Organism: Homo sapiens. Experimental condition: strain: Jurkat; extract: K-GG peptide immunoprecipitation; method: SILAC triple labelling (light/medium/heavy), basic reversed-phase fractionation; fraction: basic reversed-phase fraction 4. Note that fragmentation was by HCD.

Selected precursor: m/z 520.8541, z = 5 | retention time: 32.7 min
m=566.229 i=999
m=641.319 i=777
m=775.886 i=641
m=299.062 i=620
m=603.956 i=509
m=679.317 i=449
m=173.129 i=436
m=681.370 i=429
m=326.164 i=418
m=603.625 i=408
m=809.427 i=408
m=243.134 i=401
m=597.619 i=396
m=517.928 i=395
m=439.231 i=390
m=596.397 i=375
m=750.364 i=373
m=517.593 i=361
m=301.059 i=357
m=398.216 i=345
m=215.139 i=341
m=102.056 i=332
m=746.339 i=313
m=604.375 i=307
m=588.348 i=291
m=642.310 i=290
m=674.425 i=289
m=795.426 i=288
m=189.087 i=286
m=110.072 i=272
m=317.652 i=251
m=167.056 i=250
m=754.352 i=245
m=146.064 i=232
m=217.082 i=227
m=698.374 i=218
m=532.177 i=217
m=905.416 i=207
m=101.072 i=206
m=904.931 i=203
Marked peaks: y12++ (775.886); y12+++ (517.593); y14++ (904.931); y14+++ (603.625); y15+++ (641.319); b5 (566.229); b6 (679.317); immonium E (102.056); immonium H (110.072); y12+++ isotope (517.928); y14+++ isotope (603.956)
Peptide: NAHNEILEEPHHC(cam)PLQ(deam)KYTRL, uncertain